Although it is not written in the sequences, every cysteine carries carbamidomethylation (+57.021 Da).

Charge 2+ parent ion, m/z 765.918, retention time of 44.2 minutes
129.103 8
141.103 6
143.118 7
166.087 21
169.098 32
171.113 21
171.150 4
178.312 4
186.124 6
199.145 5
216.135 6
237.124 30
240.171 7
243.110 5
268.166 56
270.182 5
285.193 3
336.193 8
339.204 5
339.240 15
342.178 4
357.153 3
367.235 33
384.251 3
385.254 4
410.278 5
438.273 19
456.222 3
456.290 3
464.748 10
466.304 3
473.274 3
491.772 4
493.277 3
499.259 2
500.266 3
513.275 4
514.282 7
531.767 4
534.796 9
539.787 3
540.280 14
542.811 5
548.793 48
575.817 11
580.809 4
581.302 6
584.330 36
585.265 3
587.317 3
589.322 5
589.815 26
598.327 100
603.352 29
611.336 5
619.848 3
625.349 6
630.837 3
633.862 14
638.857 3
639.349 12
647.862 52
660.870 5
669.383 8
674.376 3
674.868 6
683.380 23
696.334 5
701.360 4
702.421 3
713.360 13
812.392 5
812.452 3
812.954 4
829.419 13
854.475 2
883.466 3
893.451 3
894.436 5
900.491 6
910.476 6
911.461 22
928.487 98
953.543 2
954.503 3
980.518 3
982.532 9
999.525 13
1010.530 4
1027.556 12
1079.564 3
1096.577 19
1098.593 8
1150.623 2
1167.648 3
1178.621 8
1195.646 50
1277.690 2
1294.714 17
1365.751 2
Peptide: SKKENNQVPAVVAF (prob. 0.98)
Theoretical neutral mass: 1529.8202 Da; Cleavages seen: 11 of 13; Order not fixed by the main ion series: S1-K2, K3-E4
Fragment ions: [(141.103, "PA-CO internal"), (143.118, "AV-CO internal"), (166.087, "y1+"), (169.098, "PA internal"), (171.113, "AV internal"), (171.150, "VV-CO internal"), (199.145, "VV internal"), (216.135, "b2+"), (237.124, "y2+"), (243.110, "NQ internal"), (268.166, "VPA internal"), (270.182, "AVV internal"), (336.193, "y3+"), (342.178, "NQV internal"), (357.153, "NNQ internal"), (367.235, "VPAV internal"), (438.273, "PAVVA internal"), (456.222, "NNQV internal"), (464.748, "b8++"), (473.274, "b4+"), (513.275, "b9++"), (539.787, "b10-H2O++"), (540.280, "b10-NH3++"), (548.793, "b10++"), (587.317, "b5+"), (589.322, "b11-H2O++"), (589.815, "b11-NH3++"), (598.327, "b11++"), (603.352, "y6+"), (638.857, "b12-H2O++"), (639.349, "b12-NH3++"), (647.862, "b12++"), (674.376, "b13-H2O++"), (674.868, "b13-NH3++"), (683.380, "b13++"), (701.360, "b6+"), (702.421, "y7+"), (812.392, "b7-NH3+"), (829.419, "b7+"), (900.491, "a8+"), (910.476, "b8-H2O+"), (911.461, "b8-NH3+"), (928.487, "b8+"), (1096.577, "b10+"), (1167.648, "a11+"), (1178.621, "b11-NH3+"), (1195.646, "b11+"), (1277.690, "b12-NH3+"), (1294.714, "b12+"), (1365.751, "b13+")]

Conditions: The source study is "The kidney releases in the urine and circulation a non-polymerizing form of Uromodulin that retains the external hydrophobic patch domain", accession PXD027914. The sample originates from Homo sapiens. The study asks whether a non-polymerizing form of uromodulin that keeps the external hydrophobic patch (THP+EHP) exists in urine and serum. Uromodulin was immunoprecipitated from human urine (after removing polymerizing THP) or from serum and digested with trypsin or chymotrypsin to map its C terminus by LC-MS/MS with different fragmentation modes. Proteins were proteolysed with chymotrypsin. Frag. method: HCD.